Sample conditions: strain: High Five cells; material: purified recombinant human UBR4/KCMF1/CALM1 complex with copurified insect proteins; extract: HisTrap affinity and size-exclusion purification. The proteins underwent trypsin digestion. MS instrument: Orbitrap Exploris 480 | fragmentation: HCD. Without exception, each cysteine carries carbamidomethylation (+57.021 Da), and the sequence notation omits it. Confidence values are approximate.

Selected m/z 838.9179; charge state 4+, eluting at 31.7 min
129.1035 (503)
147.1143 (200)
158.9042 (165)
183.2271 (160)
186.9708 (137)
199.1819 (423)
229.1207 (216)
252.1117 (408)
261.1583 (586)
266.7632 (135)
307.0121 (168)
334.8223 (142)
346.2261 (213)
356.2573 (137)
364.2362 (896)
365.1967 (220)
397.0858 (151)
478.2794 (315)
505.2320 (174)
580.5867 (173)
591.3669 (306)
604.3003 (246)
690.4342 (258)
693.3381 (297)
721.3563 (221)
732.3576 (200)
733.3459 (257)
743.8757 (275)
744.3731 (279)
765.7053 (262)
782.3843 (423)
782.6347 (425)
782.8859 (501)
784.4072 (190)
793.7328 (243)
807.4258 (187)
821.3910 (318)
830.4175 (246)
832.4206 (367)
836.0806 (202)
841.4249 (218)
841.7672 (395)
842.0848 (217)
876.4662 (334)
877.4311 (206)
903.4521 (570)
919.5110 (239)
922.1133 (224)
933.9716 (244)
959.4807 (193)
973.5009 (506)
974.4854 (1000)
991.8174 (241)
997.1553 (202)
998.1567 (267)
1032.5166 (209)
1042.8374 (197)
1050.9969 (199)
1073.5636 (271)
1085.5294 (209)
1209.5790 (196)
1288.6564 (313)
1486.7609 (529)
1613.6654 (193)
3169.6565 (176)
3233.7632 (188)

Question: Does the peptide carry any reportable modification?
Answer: Yes, the peptide bears deamidation on N28.

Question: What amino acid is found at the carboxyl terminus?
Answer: Residue: lysine (K).

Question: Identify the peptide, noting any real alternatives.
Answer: LIHNLVNDQHTNSDHKPTNTVAAVEVEN[Deamidated]NK
Probability: 95%
Other possibilities: none in contention

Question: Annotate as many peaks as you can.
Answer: 974.49 y9; 364.24 b3; 261.16 y2; 903.45 y8; 1486.76 b13; 973.50 b17-H2O 2+; 129.10 y1-H2O; 782.89 y28 4+ 2nd isotope; 782.63 y28 4+ isotope; 199.18 a2; 782.38 y28 4+; 252.11 int. HN; 832.42 y7; 876.47 y16 2+; 478.28 b4; 1288.66 y12; 591.37 b5; 744.37 b13 2+ isotope; 743.88 b13 2+; 1073.56 y10; 690.43 b6; 733.35 y6; 604.30 y5; 933.97 b16 2+; 793.73 b21 3+; 919.51 b8; 365.20 int. IHN; 229.12 int. VE; 346.23 b3-H2O; 997.16 y27 3+; 147.11 y1; 1042.84 y28 3+; 505.23 y4